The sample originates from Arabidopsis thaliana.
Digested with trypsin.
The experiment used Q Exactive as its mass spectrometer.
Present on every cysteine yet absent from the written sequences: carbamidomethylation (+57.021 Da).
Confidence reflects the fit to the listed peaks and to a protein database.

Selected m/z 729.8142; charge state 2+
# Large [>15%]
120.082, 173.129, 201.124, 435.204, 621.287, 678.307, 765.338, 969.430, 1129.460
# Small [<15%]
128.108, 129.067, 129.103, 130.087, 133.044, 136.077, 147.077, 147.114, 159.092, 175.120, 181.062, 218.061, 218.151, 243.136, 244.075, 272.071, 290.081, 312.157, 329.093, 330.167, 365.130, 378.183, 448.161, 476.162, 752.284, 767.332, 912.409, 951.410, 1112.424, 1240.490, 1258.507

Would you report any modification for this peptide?
No, none.

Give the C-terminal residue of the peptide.
It is lysine (K).

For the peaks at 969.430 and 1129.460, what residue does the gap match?
Peak-to-peak difference 160.030; matches cysteine (C) with carbamidomethylation, residue mass 160.031.

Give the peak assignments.
y1 147.114 | y2 218.151 | y3 378.183 | y4 435.204 | y5 621.287 | y6 678.307 | y7 765.338 | y8 912.409 | y9 969.430 | y10 1129.460 | y11 1258.507 | b2 201.124 | b3 330.167 | y1-18 129.103 | y1-17 130.087 | y11-18 1240.490 | b3-18 312.157 | a2 173.129 | int(CG) 218.061 | int(LE) 243.136 | int(EC-18) 272.071 | int(EC) 290.081 | int(CGF) 365.130 | imm. F 120.082 | imm. C(cam) 133.044 | imm. W 159.092

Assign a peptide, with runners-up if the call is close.
SLECGFSGWGCAK
Match confidence: secure

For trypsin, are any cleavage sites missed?
No site was missed.

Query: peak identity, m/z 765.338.
The peak at m/z 765.338 belongs to y7, i.e. the last 7 residues (SGWGCAK), charge 1+.

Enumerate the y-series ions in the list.
y1, y2, y3, y4, y5, y6, y7, y8, y9, y10 and y11.